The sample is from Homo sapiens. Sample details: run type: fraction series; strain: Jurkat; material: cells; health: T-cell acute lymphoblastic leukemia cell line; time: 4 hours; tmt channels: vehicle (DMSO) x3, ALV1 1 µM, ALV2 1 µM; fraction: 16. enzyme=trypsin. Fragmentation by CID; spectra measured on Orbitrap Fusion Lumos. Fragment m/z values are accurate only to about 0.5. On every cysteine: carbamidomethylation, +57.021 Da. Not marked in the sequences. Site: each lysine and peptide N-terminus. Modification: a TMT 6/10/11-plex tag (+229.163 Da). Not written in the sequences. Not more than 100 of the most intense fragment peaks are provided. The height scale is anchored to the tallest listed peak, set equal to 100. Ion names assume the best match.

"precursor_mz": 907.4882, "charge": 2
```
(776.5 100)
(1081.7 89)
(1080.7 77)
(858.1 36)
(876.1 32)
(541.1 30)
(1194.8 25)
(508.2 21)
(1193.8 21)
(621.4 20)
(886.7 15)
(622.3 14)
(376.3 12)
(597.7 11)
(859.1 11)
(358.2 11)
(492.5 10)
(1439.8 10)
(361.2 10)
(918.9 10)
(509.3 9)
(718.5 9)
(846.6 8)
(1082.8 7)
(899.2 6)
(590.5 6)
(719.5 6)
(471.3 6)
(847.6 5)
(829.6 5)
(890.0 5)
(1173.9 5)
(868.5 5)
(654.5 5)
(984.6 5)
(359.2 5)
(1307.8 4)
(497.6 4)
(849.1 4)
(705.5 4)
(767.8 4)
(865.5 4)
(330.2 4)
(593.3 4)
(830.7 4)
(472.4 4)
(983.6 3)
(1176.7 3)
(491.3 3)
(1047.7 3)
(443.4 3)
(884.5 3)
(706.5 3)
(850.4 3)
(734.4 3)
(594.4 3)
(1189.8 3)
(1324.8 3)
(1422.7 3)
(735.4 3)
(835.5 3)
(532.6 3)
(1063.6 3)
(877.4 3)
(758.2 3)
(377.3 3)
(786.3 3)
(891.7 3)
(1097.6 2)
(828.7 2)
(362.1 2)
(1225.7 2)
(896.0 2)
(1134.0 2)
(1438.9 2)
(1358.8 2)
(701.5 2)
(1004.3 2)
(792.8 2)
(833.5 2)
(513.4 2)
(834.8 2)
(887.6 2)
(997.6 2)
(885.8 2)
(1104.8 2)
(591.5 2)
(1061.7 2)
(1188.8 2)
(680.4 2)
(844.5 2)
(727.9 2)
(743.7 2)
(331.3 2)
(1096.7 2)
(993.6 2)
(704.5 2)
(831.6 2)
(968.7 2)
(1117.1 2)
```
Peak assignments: y1+ 376.3, y2+ 532.6, y3+ 718.5, y4+ 846.6, y6+ 1080.7, y6++ 541.1, y8+ 1324.8, b4+ 734.4, b7+ 1096.7, b9+ 1438.9, y1-H2O+ 358.2, y3-NH3+ 701.5, y4-NH3+ 829.6, y8-NH3+ 1307.8, y4-NH3+ M+1 830.7
Peptide matches:
* M(+15.99)LDESFQWRK | very strong, 98%
PTMs: oxidation on M1
Theoretical neutral mass: 1812.9598 Da
Precursor mass error: +1.1 ppm
Intensity explained: 21%
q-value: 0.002
Source protein: Motile sperm domain-containing protein 2 (MOSPD2, Q8NHP6)
Protein's organism: Homo sapiens